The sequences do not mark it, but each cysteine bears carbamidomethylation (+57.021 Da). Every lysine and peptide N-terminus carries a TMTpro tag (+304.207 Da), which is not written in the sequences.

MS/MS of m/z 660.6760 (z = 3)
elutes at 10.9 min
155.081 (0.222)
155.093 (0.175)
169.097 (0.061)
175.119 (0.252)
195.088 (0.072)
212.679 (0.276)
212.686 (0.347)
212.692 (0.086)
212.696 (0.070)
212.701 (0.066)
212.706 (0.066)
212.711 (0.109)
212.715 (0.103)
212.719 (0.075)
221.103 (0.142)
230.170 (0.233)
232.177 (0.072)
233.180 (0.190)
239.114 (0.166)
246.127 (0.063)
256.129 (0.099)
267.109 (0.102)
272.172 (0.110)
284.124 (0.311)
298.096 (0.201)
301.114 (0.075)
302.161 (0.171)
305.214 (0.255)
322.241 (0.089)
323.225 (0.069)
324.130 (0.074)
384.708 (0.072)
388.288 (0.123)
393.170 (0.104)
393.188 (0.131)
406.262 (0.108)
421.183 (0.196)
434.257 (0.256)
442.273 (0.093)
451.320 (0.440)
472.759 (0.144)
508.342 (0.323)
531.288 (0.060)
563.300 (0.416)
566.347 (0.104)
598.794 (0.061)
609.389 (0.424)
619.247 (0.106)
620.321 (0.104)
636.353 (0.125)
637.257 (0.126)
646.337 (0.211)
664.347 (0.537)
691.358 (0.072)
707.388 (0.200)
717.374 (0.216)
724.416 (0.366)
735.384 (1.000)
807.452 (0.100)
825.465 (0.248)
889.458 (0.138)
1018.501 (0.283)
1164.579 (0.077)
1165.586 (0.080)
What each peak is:
y(1) +K 451.320
y(2) +G 508.342
y(3) +T 609.389
y(4) +D 724.416
y(5) +T 825.465
b(1) +E 434.257
b(2) +E 563.300
b(3) +T 664.347
b(4) +A 735.384
b(6) +PG 889.458
b(7) +E 1018.501
y(4)-NH3 707.388
y(5)-H2O 807.452
y(6)-H2O 2+ 472.759
b(3)-H2O 646.337
b(4)-H2O 717.374
a(1) 406.262
a(3) 636.353
int. PG 155.081
int. AP 169.097
int. HT-H2O 221.103
int. HT 239.114
int. EH 267.109
int. PGE 284.124
int. GEH 324.130
int. PGEH 421.183
int. PGEHTD 637.257
whole tag 305.214
Leading candidate: EETAPGEHTDTGK [near certain]
Modifications: only the fixed ones
Chemical formula: C71[13C]14H136N18[15N]4O31
Calculated monoisotopic mass: 1979.0093 Da
Matched intensity: 63%
Backbone bonds with an ion: 11 of 12
Protein's organism: Rattus norvegicus

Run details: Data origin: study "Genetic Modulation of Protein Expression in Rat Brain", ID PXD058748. The sample was obtained from Rattus norvegicus. Sample conditions: material: whole brain. Proteolysis was carried out with trypsin. Peptides were fragmented with HCD and the spectra were recorded on Orbitrap Fusion.